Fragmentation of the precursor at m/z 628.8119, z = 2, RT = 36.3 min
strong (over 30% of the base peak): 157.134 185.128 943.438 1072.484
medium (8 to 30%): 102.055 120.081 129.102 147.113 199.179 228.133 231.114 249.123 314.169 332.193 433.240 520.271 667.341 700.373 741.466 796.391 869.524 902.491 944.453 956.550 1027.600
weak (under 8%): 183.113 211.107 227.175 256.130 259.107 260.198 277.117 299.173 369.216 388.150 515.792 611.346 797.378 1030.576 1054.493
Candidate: AIEFQ(deam)FSTGQK - 99%
Calculated mass: 1255.6085 Da
Mass error: +0.6 ppm
Matched intensity: 66%
Backbone bonds with an ion: 8 of 10
Protein match: Intracellular proteinase inhibitor (ipi, P39804)
Position in protein: 32-42
Organism: Bacillus subtilis
Peak labels: {"147.11": "y1", "332.19": "y3", "433.24": "y4", "520.27": "y5", "667.34": "y6", "796.39": "y7", "943.44": "y8", "1072.48": "y9", "185.13": "b2", "314.17": "b3", "129.10": "y1-H2O", "1054.49": "y9-H2O", "157.13": "a2", "249.12": "int. EF-CO", "259.11": "int. EF-H2O", "277.12": "int. EF", "102.06": "imm E", "120.08": "imm F"}

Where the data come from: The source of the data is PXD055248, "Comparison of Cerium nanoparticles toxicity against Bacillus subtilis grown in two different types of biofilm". The specimen is from Bacillus subtilis. Conditions of this sample: strain: NCIB3610. The enzyme used for digestion was trypsin. Instrument used: Q Exactive.